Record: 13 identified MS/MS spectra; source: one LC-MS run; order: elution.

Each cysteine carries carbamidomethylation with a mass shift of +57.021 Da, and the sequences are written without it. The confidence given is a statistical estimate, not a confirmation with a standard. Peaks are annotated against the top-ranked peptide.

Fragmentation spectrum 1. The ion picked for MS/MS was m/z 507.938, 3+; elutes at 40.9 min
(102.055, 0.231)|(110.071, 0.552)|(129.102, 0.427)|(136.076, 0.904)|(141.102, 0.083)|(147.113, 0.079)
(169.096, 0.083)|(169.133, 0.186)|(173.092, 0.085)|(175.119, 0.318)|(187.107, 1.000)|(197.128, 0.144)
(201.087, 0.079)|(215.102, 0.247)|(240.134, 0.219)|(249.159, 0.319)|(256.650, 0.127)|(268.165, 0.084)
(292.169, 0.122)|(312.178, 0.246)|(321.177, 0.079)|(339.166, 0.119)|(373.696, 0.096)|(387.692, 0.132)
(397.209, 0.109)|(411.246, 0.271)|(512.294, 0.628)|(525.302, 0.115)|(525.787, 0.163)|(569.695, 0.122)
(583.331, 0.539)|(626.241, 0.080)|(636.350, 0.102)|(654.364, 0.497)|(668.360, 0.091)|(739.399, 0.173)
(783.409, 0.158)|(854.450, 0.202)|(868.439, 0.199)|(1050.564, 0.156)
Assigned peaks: immonium E = 102.055; immonium H = 110.071; int. PV-CO = 169.133; int. AT = 173.092; y1 = 175.119; a2 = 187.107; int. PV = 197.128; int. AE = 201.087; b2 = 215.102; y4²⁺ = 256.650; int. PVA = 268.165; y5²⁺ = 292.169; y2 = 312.178; int. PVAE = 397.209; y3 = 411.246; y4 = 512.294; y10²⁺ = 525.787; y5 = 583.331; y6 = 654.364; b6 = 668.360; b7 = 739.399; y7 = 783.409; y8 = 854.450; b8 = 868.439; y10 = 1050.564
Likeliest peptide: DVEKPVAEAATVHR - 99%
Chemical formula: C65H108N20O22; From protein: Small ribosomal subunit protein uS10 (AaeL_AAEL009506, Q0IEM2); Protein's organism: Aedes aegypti

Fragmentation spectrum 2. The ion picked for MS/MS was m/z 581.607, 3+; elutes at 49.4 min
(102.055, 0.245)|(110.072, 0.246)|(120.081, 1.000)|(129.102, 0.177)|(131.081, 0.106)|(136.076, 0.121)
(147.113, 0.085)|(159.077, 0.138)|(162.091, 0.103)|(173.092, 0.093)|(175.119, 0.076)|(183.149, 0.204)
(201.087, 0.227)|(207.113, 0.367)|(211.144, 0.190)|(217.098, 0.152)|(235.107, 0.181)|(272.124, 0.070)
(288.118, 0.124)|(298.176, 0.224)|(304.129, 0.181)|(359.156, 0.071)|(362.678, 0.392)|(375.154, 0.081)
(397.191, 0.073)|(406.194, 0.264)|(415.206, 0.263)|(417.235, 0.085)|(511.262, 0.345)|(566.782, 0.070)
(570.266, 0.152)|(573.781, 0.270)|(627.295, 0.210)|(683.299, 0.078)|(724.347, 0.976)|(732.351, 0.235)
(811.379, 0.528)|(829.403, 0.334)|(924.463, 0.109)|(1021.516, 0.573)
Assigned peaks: immonium E = 102.055; immonium H = 110.072; immonium F = 120.081; int. SA-CO = 131.081; int. SA = 159.077; int. AE-CO = 173.092; y1 = 175.119; int. PL-CO = 183.149; int. AE = 201.087; a2 = 207.113; int. PL = 211.144; b2-H2O = 217.098; b2 = 235.107; int. AEA = 272.124; int. SAE = 288.118; int. PLS = 298.176; b3-H2O = 304.129; int. SAEA = 359.156; y7²⁺ = 362.678; y8-H2O²⁺ = 397.191; y8²⁺ = 406.194; y10²⁺ = 511.262; y11-H2O²⁺ = 566.782; y6 = 627.295; y7 = 724.347; y8 = 811.379; y9 = 924.463; y10 = 1021.516
Likeliest peptide: FSSAEAEPLSPGGHSNR - 99%
Chemical formula: C73H111N23O27

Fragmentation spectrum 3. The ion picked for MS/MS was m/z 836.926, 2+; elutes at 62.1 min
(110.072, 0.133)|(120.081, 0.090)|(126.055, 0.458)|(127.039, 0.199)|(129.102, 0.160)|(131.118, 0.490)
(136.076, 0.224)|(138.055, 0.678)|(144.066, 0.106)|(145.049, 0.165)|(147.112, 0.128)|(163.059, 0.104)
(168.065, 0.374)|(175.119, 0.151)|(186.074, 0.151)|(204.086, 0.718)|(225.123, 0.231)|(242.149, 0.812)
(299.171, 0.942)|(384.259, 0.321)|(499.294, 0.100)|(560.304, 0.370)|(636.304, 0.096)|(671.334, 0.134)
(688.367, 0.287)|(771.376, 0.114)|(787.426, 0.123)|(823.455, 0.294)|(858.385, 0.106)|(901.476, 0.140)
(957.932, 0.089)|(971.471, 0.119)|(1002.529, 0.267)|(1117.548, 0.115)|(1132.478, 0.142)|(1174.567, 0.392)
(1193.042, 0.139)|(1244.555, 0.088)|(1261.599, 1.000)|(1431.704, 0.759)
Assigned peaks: y1-H2O = 129.102; y1 = 147.112; b2-NH3 = 225.123; b2 = 242.149; b3 = 299.171; y5 = 560.304; b7 = 671.334; y6 = 688.367; y15-H2O²⁺ = 771.376; y7 = 787.426; y8 = 901.476; y9 = 1002.529; y10 = 1117.548; y11 = 1174.567; y12 = 1261.599; y14 = 1431.704
Likeliest peptide: LQGISGDTNVQGEQVK - 99%
Chemical formula: C69H117N21O27

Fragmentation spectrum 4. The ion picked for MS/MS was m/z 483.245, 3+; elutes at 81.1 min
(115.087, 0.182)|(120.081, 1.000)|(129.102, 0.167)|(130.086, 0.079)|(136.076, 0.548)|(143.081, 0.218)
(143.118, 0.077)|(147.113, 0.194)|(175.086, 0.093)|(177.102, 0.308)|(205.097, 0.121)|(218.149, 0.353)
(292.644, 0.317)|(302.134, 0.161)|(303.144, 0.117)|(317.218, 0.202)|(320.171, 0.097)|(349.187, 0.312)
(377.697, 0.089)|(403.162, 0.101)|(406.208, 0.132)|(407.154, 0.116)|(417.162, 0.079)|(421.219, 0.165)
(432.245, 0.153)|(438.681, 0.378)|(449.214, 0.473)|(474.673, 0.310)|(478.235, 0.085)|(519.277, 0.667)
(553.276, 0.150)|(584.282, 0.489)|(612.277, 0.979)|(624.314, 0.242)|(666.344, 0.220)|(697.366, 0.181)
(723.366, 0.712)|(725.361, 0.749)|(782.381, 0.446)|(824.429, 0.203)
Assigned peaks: immonium F = 120.081; y1-H2O = 129.102; y1-NH3 = 130.086; immonium Y = 136.076; y1 = 147.113; int. GF-CO = 177.102; int. GF = 205.097; y2 = 218.149; int. SDV = 302.134; b2-NH3 = 303.144; y3 = 317.218; b2 = 320.171; int. GFSD = 407.154; a3 = 421.219; y4 = 432.245; b3 = 449.214; y5 = 519.277; a4 = 584.282; b4 = 612.277; y6 = 666.344; a5 = 697.366; y7 = 723.366; b5 = 725.361; b6 = 782.381
Likeliest peptide: YREYLGFSDVAK - 99%
Chemical formula: C67H98N16O20

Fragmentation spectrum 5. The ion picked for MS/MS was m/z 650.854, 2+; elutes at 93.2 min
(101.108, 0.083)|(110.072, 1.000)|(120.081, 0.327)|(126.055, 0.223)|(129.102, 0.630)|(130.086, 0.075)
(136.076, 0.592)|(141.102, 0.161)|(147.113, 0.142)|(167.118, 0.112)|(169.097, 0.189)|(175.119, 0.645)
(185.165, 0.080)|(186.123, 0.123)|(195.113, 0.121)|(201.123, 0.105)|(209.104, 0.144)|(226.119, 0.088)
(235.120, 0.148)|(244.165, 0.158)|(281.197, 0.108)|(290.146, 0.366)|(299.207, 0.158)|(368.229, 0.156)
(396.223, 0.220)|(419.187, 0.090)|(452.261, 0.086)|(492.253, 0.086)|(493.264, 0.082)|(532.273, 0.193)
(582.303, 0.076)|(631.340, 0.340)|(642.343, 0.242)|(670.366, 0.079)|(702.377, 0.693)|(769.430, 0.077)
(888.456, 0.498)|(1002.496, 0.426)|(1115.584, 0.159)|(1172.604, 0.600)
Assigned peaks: a1 = 101.108; b2-NH3 = 169.097; y1 = 175.119; b2 = 186.123; b3-H2O = 281.197; y2 = 290.146; b3 = 299.207; b4-NH3 = 396.223; y3 = 419.187; y4 = 532.273; b5-NH3 = 582.303; y5 = 631.340; precursor-NH3²⁺ = 642.343; b6 = 670.366; y6 = 702.377; b7 = 769.430; y7 = 888.456; y8 = 1002.496; y9 = 1115.584; y10 = 1172.604
Likeliest peptide: KGLNWAVLEDR - 99%
Chemical formula: C58H93N17O17; From protein: AAEL009599-PA (AaeL_AAEL009599, A0A1S4FMX8); Protein's organism: Aedes aegypti

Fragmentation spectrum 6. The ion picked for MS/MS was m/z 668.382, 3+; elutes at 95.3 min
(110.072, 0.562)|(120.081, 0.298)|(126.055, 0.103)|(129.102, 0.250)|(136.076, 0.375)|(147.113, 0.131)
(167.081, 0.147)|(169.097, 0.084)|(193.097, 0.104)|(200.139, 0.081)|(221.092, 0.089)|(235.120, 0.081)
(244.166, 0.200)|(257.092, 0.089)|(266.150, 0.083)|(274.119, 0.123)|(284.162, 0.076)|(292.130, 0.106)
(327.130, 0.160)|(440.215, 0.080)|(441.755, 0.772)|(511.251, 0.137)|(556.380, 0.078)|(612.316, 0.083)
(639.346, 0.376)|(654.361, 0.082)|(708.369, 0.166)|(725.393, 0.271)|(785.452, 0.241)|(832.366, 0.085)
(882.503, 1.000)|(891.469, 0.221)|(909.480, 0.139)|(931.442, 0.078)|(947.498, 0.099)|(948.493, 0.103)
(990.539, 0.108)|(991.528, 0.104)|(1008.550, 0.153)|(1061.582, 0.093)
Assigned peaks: y1-H2O = 129.102; y1 = 147.113; int. AP = 169.097; int. AK = 200.139; y2 = 244.166; int. PSV-H2O = 266.150; int. PSV = 284.162; int. PGGD = 327.130; int. PGGDL = 440.215; y9²⁺ = 441.755; int. PGGDLA = 511.251; y5 = 556.380; b6 = 654.361; b7-NH3 = 708.369; b7 = 725.393; y8 = 785.452; y9 = 882.503; b9-H2O = 891.469; b9 = 909.480; b10-H2O = 990.539; b10-NH3 = 991.528; b10 = 1008.550
Likeliest peptide: IGINQQAPSVLPGGDLAKPK - 90%
Chemical formula: C89H151N25O27

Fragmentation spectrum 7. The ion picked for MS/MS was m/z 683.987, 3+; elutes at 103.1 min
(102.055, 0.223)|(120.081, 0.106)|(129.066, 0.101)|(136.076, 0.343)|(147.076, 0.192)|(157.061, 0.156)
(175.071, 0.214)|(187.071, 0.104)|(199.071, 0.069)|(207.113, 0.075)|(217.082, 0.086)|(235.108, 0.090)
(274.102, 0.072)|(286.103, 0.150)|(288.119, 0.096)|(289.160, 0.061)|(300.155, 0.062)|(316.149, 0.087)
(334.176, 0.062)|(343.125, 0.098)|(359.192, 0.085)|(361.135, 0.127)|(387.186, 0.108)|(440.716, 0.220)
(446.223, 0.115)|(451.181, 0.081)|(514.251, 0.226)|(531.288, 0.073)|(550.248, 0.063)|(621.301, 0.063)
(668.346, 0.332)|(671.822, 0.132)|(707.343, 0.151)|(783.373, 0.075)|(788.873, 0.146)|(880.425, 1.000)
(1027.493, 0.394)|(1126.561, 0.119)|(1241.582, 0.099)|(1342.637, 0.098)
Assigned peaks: immonium E = 102.055; immonium F = 120.081; immonium Y = 136.076; a2 = 147.076; b2-H2O = 157.061; b2 = 175.071; int. EG = 187.071; int. SE-H2O = 199.071; int. YA-CO = 207.113; int. SE = 217.082; int. YA = 235.108; int. SEG = 274.102; b3-H2O = 286.103; int. ATD = 288.119; y2 = 289.160; int. EGL = 300.155; int. TDV = 316.149; int. GLY = 334.176; b4-H2O = 343.125; b4 = 361.135; int. SEGL = 387.186; y7²⁺ = 440.716; int. YATD = 451.181; y8²⁺ = 514.251; y4 = 531.288; y10²⁺ = 621.301; y5 = 668.346; y11²⁺ = 671.822; y12²⁺ = 707.343; y6 = 783.373; y13²⁺ = 788.873; y7 = 880.425; y8 = 1027.493; y9 = 1126.561; y10 = 1241.582; y11 = 1342.637
Likeliest peptide: SSEGLYATDVFPDHEINR - 99%
Chemical formula: C89H132N24O32; From protein: AAEL007096-PA (AaeL_AAEL007096, A0A1S4FFM5); Protein's organism: Aedes aegypti

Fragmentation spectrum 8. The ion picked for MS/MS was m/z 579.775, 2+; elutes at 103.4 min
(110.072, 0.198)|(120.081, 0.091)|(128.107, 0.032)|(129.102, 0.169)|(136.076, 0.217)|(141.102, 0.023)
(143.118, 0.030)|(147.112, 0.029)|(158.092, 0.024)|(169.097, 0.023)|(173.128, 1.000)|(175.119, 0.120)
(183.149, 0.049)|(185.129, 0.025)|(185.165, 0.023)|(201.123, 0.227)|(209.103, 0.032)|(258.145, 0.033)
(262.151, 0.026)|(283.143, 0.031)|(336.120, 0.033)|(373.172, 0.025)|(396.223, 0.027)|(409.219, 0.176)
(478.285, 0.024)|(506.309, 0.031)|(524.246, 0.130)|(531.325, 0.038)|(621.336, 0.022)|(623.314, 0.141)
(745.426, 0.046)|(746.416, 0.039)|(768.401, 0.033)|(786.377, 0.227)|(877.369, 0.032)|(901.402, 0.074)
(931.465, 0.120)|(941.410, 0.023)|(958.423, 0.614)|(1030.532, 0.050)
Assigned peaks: immonium F = 120.081; immonium Y = 136.076; y1-NH3 = 158.092; a2 = 173.128; y1 = 175.119; b2 = 201.123; b3 = 258.145; y2 = 262.151; int. GDY = 336.120; b4 = 373.172; y3 = 409.219; y4 = 524.246; y5 = 623.314; y6 = 786.377; y7 = 901.402; y8 = 958.423
Likeliest peptide: SLGDYVDFSR - 99%
Chemical formula: C51H75N13O18; From protein: AAEL009207-PA (AaeL_AAEL009207, Q16WJ6); Protein's organism: Aedes aegypti

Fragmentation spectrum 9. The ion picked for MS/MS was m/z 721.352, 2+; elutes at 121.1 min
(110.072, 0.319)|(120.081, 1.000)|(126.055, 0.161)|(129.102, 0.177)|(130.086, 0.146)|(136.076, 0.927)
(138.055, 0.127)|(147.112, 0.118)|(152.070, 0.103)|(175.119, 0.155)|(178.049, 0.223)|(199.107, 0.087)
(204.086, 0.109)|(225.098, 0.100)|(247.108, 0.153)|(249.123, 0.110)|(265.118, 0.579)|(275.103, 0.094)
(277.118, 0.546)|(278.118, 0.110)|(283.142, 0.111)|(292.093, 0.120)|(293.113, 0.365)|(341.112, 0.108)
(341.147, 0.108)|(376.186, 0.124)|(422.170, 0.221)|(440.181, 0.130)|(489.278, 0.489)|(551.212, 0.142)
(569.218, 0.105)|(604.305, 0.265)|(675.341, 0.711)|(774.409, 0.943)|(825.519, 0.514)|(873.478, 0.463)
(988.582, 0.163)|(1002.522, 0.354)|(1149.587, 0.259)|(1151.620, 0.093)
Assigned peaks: immonium F = 120.081; immonium Y = 136.076; y1 = 175.119; int. FE-CO = 249.123; a2 = 265.118; b2-H2O = 275.103; int. FE = 277.118; b2 = 293.113; int. FEV = 376.186; b3-H2O = 422.170; b3 = 440.181; y4 = 489.278; b4-H2O = 551.212; b4 = 569.218; y5 = 604.305; y6 = 675.341; y7 = 774.409; y8 = 873.478; y9 = 1002.522; y10 = 1149.587
Likeliest peptide: EYFEVVADSLNR - 99%
Chemical formula: C64H96N16O22

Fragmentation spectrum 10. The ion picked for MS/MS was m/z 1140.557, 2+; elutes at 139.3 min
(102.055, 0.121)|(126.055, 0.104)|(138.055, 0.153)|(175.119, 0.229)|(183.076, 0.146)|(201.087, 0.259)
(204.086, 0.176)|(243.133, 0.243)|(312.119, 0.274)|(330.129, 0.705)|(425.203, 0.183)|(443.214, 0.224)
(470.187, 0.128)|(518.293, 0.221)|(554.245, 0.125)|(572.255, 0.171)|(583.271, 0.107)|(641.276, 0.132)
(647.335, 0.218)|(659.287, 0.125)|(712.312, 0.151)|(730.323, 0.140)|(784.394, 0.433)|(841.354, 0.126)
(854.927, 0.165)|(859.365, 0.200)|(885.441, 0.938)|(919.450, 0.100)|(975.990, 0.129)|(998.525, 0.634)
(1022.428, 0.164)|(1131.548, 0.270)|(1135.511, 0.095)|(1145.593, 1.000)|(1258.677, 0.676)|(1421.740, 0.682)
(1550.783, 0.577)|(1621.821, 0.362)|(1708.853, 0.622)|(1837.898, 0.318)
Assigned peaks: a1 = 102.055; y1 = 175.119; b2-H2O = 183.076; b2 = 201.087; int. EL = 243.133; b3-H2O = 312.119; b3 = 330.129; b4-H2O = 425.203; b4 = 443.214; y4 = 518.293; b5-H2O = 554.245; b5 = 572.255; b6-H2O = 641.276; y5 = 647.335; b6 = 659.287; b7-H2O = 712.312; b7 = 730.323; y6 = 784.394; b8-H2O = 841.354; y14²⁺ = 854.927; b8 = 859.365; y7 = 885.441; y15²⁺ = 919.450; y16²⁺ = 975.990; y8 = 998.525; b9 = 1022.428; precursor-H2O²⁺ = 1131.548; b10 = 1135.511; y9 = 1145.593; y10 = 1258.677; y11 = 1421.740; y12 = 1550.783; y13 = 1621.821; y14 = 1708.853; y15 = 1837.898
Likeliest peptide: EAELESAEYLFITHETLER - 99%
Chemical formula: C101H154N24O36; From protein: AAEL000318-PA (AaeL_AAEL000318, Q17PF6); Protein's organism: Aedes aegypti

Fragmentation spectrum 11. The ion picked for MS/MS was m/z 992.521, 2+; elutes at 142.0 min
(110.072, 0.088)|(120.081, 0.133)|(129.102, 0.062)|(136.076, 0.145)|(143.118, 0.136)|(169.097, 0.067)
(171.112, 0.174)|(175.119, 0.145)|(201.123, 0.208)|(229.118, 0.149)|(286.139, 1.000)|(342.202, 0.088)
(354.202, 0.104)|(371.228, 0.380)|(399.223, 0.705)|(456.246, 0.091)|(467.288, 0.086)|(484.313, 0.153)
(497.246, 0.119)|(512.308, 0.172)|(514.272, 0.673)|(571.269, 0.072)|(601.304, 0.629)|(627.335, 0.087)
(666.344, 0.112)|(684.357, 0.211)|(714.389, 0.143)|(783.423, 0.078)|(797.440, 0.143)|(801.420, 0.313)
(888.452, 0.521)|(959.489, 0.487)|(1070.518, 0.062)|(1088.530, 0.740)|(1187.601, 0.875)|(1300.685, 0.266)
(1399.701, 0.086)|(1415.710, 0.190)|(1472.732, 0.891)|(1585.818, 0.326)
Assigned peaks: a2 = 143.118; b2 = 171.112; y1 = 175.119; int. SL = 201.123; int. ID = 229.118; b3 = 286.139; int. IDI = 342.202; a4 = 371.228; b4 = 399.223; a5 = 484.313; y4-NH3 = 497.246; b5 = 512.308; y4 = 514.272; y5 = 601.304; b7-H2O = 666.344; b7 = 684.357; y6 = 714.389; b8 = 797.440; y7 = 801.420; y8 = 888.452; y9 = 959.489; y10-H2O = 1070.518; y10 = 1088.530; y11 = 1187.601; y12 = 1300.685; y13 = 1415.710; y14 = 1472.732; y15 = 1585.818
Likeliest peptide: GIDILGDIVEASSLSPNQR - 99%
Chemical formula: C84H142N24O31

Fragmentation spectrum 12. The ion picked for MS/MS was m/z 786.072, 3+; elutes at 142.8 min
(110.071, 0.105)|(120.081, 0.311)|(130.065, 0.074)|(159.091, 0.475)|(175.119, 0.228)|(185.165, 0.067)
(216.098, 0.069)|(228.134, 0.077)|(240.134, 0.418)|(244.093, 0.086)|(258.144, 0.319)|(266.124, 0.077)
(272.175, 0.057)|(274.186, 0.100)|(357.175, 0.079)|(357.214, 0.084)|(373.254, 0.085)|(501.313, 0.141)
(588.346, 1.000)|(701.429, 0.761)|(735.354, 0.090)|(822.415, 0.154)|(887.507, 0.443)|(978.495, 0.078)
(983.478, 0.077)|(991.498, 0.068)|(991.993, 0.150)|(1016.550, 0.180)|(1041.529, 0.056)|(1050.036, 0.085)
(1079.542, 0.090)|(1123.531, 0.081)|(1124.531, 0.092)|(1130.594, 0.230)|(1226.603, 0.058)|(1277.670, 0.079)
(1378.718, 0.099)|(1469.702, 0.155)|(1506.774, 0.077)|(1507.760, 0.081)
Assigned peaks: immonium H = 110.071; immonium F = 120.081; immonium W = 159.091; y1 = 175.119; int. SQ = 216.098; int. VQ = 228.134; b3-H2O = 240.134; int. NE = 244.093; b3 = 258.144; int. HQ = 266.124; y2 = 274.186; int. VQE = 357.175; b4 = 357.214; y3 = 373.254; y4 = 501.313; y5 = 588.346; y6 = 701.429; b13²⁺ = 735.354; y13²⁺ = 822.415; y7 = 887.507; b9 = 978.495; b17-H2O²⁺ = 983.478; y16-H2O²⁺ = 991.498; y16-NH3²⁺ = 991.993; y8 = 1016.550; y17-NH3²⁺ = 1041.529; y17²⁺ = 1050.036; b10 = 1079.542; y9 = 1130.594; b11 = 1226.603; y10 = 1277.670; y11 = 1378.718; b13 = 1469.702; y12 = 1506.774
Likeliest peptide: GSIVQEVHQTFNEWISQVVR - 99%
Chemical formula: C105H162N30O32

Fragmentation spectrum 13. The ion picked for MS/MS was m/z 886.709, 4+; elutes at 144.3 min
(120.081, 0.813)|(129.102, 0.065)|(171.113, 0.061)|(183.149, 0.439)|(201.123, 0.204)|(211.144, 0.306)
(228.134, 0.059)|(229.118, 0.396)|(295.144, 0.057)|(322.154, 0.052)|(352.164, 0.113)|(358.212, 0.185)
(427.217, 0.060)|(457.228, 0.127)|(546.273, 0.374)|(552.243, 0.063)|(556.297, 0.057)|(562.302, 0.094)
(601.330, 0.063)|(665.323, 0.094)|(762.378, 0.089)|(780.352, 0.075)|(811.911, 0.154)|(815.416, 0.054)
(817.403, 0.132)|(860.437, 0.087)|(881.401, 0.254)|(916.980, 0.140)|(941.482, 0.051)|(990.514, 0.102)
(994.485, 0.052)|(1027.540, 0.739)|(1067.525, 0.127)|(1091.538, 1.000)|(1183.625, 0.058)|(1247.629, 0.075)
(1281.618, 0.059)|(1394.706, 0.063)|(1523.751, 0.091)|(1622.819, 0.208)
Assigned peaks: immonium F = 120.081; int. GL = 171.113; int. PI-CO = 183.149; a2 = 201.123; int. PI = 211.144; int. NL = 228.134; b2 = 229.118; int. FF = 295.144; y2 = 322.154; int. FFG = 352.164; int. PIF = 358.212; int. PITD = 427.217; b4 = 457.228; y9²⁺ = 546.273; y4 = 552.243; b5 = 556.297; int. PIFFG = 562.302; y5-CH4SO = 601.330; y5 = 665.323; b14²⁺ = 762.378; y6 = 780.352; b15²⁺ = 811.911; y7-CH4SO = 817.403; b16²⁺ = 860.437; y7 = 881.401; b17²⁺ = 916.980; b18²⁺ = 990.514; y8 = 994.485; y9-CH4SO = 1027.540; y9 = 1091.538; y11-CH4SO = 1183.625; y11 = 1247.629; b14 = 1523.751; b15 = 1622.819
Likeliest peptide: VELDVGGNLQDHVFVPIFFGLGVPITDITEM(+15.99)R - 99%
Chemical formula: C162H251N39O48S; From protein: Glucose-methanol-choline oxidoreductase N-terminal domain-containing protein (110679627, A0A6I8U312); Protein's organism: Aedes aegypti

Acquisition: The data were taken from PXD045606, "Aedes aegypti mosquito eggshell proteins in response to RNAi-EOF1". Organism: Aedes aegypti aegypti. Recorded for this sample: material: eggshell from mature ovarian follicles; extract: 6 M guanidine hydrochloride extraction, gel band; time: 4 days after blood meal. The digesting enzyme was trypsin. Instrument of acquisition: Q Exactive Plus.